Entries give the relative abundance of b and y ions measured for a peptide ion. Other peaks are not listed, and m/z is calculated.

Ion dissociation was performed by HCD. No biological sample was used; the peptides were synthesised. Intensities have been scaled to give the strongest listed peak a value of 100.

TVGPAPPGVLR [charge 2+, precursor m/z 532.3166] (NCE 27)
> 175.119 2 (y1)
> 201.123 24 (b2)
> 258.145 7 (b3)
> 288.203 2 (y2)
> 319.703 100 (y6^2)
> 355.221 5 (y7^2)
> 403.748 25 (y8^2)
> 426.235 4 (b5)
> 432.259 58 (y9^2)
> 444.293 1 (y4)
> 481.793 2 (y10^2)
> 541.346 17 (y5)
> 638.398 77 (y6)
> 709.436 19 (y7)
> 806.488 19 (y8)
> 863.510 97 (y9)

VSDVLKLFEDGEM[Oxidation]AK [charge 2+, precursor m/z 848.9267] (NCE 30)
> 147.113 22 (y1)
> 187.108 3 (b2)
> 218.150 27 (y2)
> 302.135 36 (b3)
> 365.185 34 (y3)
> 401.203 10 (b4)
> 494.228 7 (y4)
> 514.287 6 (b5)
> 551.249 63 (y5)
> 642.382 63 (b6)
> 666.276 35 (y6)
> 755.466 48 (b7)
> 795.319 52 (y7)
> 902.535 20 (b8)
> 942.387 100 (y8)
> 1031.577 12 (b9)
> 1055.471 79 (y9)
> 1146.604 17 (b10)
> 1203.626 23 (b11)
> 1332.668 11 (b12)

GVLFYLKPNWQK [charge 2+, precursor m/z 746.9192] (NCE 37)
> 147.113 10 (y1)
> 157.097 34 (b2)
> 270.181 64 (b3)
> 275.171 7 (y2)
> 400.724 2 (y6^2)
> 411.250 1 (b7^2)
> 417.250 8 (b4)
> 461.251 22 (y3)
> 538.798 3 (y8^2)
> 575.294 8 (y4)
> 580.313 4 (b5)
> 612.332 3 (y9^2)
> 668.874 1 (y10^2)
> 672.346 100 (y5)
> 693.397 1 (b6)
> 800.441 23 (y6)
> 913.525 13 (y7)
> 1076.589 12 (y8)
> 1223.657 6 (y9)

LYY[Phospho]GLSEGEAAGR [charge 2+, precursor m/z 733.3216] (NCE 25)
> 175.119 4 (y1)
> 232.140 19 (y2)
> 277.155 34 (b2)
> 303.178 13 (y3)
> 374.215 20 (y4)
> 503.257 5 (y5)
> 520.184 53 (b3)
> 560.279 47 (y6)
> 577.206 36 (b4)
> 595.248 15 (y11^2)
> 676.780 62 (y12^2)
> 689.321 28 (y7)
> 690.290 29 (b5)
> 776.353 100 (y8)
> 889.437 19 (y9)
> 906.365 7 (b7)
> 946.459 70 (y10)
> 963.386 1 (b8)
> 1092.429 6 (b9)
> 1163.466 3 (b10)
> 1189.489 96 (y11)
> 1234.503 5 (b11)
> 1352.552 3 (y12)

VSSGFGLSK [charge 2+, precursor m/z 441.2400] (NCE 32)
> 147.113 9 (y1)
> 187.108 30 (b2)
> 234.145 32 (y2)
> 276.163 1 (y5^2)
> 347.229 9 (y3)
> 404.250 31 (y4)
> 551.319 14 (y5)
> 608.340 27 (y6)
> 695.372 78 (y7)
> 782.404 100 (y8)

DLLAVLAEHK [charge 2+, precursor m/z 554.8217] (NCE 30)
> 147.113 4 (y1)
> 229.118 98 (b2)
> 284.172 22 (y2)
> 342.202 55 (b3)
> 348.706 7 (y6^2)
> 384.224 7 (y7^2)
> 413.239 35 (b4)
> 440.766 37 (y8^2)
> 484.251 28 (y4)
> 497.308 2 (y9^2)
> 512.308 11 (b5)
> 597.336 56 (y5)
> 625.392 1 (b6)
> 696.404 61 (y6)
> 767.441 100 (y7)
> 880.525 45 (y8)

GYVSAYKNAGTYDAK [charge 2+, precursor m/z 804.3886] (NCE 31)
> 147.113 46 (y1)
> 218.150 100 (y2)
> 221.092 87 (b2)
> 320.160 41 (b3)
> 333.177 37 (y3)
> 407.193 22 (b4)
> 478.230 21 (b5)
> 496.240 19 (y4)
> 565.777 16 (y10^2)
> 601.296 10 (y11^2)
> 641.293 13 (b6)
> 644.812 58 (y12^2)
> 654.309 25 (y6)
> 694.346 58 (y13^2)
> 725.346 32 (y7)
> 775.878 13 (y14^2)
> 839.389 77 (y8)
> 954.468 10 (b9)
> 967.484 62 (y9)
> 1112.537 11 (b11)
> 1130.548 62 (y10)
> 1201.585 29 (y11)
> 1275.600 11 (b12)
> 1288.617 65 (y12)
> 1387.685 11 (y13)
> 1390.627 23 (b13)

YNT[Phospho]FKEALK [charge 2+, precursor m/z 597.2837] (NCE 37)
> 147.113 100 (y1)
> 260.197 26 (y2)
> 278.114 49 (b2)
> 331.234 36 (y3)
> 368.224 4 (y6^2)
> 459.128 12 (b3)
> 460.277 49 (y4)
> 515.752 2 (y8^2)
> 588.372 50 (y5)
> 735.440 49 (y6)
> 863.333 3 (b6)
> 934.371 5 (b7)
> 1030.497 1 (y8)

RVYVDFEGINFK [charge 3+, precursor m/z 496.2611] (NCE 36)
> 147.113 11 (y1)
> 256.177 6 (b2)
> 294.181 18 (y2)
> 408.224 17 (y3)
> 419.240 32 (b3)
> 518.309 16 (b4)
> 521.308 4 (y4)
> 578.330 35 (y5)
> 616.303 4 (y10^2)
> 633.336 100 (b5)
> 707.372 11 (y6)
> 780.404 16 (b6)
> 854.441 4 (y7)
> 966.468 2 (b8)

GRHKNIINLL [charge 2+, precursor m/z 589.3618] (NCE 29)
> 132.102 8 (y1)
> 214.130 7 (b2)
> 245.186 16 (y2)
> 297.167 4 (b5^2)
> 351.189 5 (b3)
> 353.709 13 (b6^2)
> 359.229 6 (y3)
> 410.251 21 (b7^2)
> 467.272 83 (b8^2)
> 479.284 7 (b4)
> 523.815 100 (b9^2)
> 593.327 10 (b5)
> 706.411 22 (b6)
> 819.495 48 (b7)
> 933.538 20 (b8)

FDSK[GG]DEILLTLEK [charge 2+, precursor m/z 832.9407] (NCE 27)
> 147.113 20 (y1)
> 263.103 22 (b2)
> 276.155 20 (y2)
> 389.239 31 (y3)
> 490.287 56 (y4)
> 592.273 16 (b4)
> 603.371 33 (y5)
> 658.377 26 (y10^2)
> 701.893 88 (y11^2)
> 707.299 13 (b5)
> 716.455 48 (y6)
> 759.406 19 (y12^2)
> 759.888 12 (b12^2)
> 829.539 26 (y7)
> 836.342 6 (b6)
> 949.426 20 (b7)
> 958.582 34 (y8)
> 1062.510 13 (b8)
> 1073.609 100 (y9)
> 1175.594 19 (b9)
> 1276.642 11 (b10)
> 1315.747 12 (y10)
> 1389.726 6 (b11)
> 1402.779 12 (y11)

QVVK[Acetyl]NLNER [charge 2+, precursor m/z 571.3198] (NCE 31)
> 175.119 15 (y1)
> 228.134 19 (b2)
> 304.162 7 (y2)
> 327.203 9 (b3)
> 408.222 13 (y6^2)
> 418.204 20 (y3)
> 457.756 15 (y7^2)
> 497.308 1 (b4)
> 531.289 23 (y4)
> 645.331 83 (y5)
> 815.437 72 (y6)
> 914.505 100 (y7)
> 1013.574 8 (y8)

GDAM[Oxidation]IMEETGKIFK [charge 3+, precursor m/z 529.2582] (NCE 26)
> 147.113 12 (y1)
> 173.056 19 (b2)
> 244.093 20 (b3)
> 294.181 8 (y2)
> 347.218 9 (y6^2)
> 391.128 18 (b4)
> 407.265 4 (y3)
> 411.740 5 (y7^2)
> 476.261 10 (y8^2)
> 504.212 6 (b5)
> 541.781 82 (y9^2)
> 592.382 11 (y5)
> 598.323 100 (y10^2)
> 671.841 58 (y11^2)
> 693.429 14 (y6)
> 707.359 50 (y12^2)
> 822.472 17 (y7)
> 951.515 22 (y8)
> 1082.555 15 (y9)
> 1195.639 5 (y10)